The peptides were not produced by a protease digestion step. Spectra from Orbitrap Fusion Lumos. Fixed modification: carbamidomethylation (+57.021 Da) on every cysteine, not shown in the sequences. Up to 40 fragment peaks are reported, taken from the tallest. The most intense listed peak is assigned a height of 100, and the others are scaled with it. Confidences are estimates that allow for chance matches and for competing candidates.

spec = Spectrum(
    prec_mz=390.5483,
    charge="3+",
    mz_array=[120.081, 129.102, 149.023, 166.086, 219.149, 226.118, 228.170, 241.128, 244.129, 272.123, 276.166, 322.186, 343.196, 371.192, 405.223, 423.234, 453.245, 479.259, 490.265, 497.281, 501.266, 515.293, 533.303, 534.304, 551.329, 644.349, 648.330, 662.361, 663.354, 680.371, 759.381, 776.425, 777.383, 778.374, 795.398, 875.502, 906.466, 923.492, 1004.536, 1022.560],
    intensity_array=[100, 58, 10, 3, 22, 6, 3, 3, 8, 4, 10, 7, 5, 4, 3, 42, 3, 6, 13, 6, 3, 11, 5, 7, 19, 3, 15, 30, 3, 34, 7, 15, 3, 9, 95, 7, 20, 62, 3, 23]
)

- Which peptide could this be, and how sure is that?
  FVKDEKTRF
Confidence in the match: secure, 99%

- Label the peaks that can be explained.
  166.086: y_1
322.186: y_2
423.234: y_3
551.329: y_4
276.166: y_4^2+
680.371: y_5
795.398: y_6
923.492: y_7
1022.560: y_8
490.265: b_4
405.223: y_3-18
534.304: y_4-17
662.361: y_5-18
777.383: y_6-18
778.374: y_6-17
906.466: y_7-17
453.245: y_7-18^2+
219.149: a_2
228.170: int(VK)
244.129: int(KD)
343.196: int(VKD)
501.266: int(KDEK)
515.293: int(EKTR)
120.081: F immonium

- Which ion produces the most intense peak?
  That's F immonium at m/z 120.081, in other words the immonium ion of phenylalanine.

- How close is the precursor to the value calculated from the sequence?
  The m/z calculates to 390.5486, so the error is -0.8 ppm.

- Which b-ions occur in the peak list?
  b4.